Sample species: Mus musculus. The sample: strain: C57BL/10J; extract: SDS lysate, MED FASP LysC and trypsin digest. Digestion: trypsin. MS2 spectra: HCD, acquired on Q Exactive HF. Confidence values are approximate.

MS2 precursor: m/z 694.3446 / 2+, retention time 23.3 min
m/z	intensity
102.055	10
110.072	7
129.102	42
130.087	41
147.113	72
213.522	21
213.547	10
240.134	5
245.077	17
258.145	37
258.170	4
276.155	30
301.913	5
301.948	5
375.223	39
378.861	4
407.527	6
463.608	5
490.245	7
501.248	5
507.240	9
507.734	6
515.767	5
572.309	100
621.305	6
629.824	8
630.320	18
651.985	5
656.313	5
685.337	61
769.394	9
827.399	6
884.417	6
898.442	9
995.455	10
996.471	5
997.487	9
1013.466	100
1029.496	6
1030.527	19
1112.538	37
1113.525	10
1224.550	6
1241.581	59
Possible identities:
1. EDIGQRQADVEK - almost certain, 99%
Mods: none
Monoisotopic mass: 1386.6739 Da
Error: +0.5 ppm
Share of listed intensity explained: 82%
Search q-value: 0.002
Protein match: Spectrin beta chain, erythrocytic (Sptb, P15508)
Observed mass: 1386.675 Da
Fragment assignments: a_1 102.055, y_1-H2O 129.102, y_1-NH3 130.087, y_1 147.113, b_2 245.077, y_2-H2O 258.145, y_2 276.155, y_3 375.223, y_4 490.245, b_9²⁺ 507.240, y_9²⁺ 515.767, y_10²⁺ 572.309, y_11-NH3²⁺ 621.305, y_11²⁺ 629.824, p-H2O²⁺ 685.337, b_7 827.399, b_8 898.442, b_9-H2O 995.455, b_9 1013.466, y_9 1030.527, b_10 1112.538, b_11-NH3 1224.550, b_11 1241.581